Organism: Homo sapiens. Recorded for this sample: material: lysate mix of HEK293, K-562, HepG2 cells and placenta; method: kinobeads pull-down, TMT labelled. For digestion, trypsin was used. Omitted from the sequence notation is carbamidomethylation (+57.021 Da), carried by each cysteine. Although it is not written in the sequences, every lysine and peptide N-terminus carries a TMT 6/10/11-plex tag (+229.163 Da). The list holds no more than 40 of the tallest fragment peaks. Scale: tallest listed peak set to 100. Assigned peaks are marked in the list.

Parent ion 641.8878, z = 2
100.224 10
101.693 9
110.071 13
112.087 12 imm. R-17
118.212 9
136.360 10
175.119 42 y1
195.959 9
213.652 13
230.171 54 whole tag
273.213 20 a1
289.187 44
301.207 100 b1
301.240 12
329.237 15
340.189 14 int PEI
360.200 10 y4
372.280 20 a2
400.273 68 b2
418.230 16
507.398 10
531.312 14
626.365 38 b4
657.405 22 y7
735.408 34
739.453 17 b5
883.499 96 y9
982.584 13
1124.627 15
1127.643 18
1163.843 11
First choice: AVPEILAAGGR
Match probability: 0.99
Modifications: only the fixed ones; Matched intensity: 65%; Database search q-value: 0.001; Stretches of unproven order: P3-E4, L6-A7, A8-G10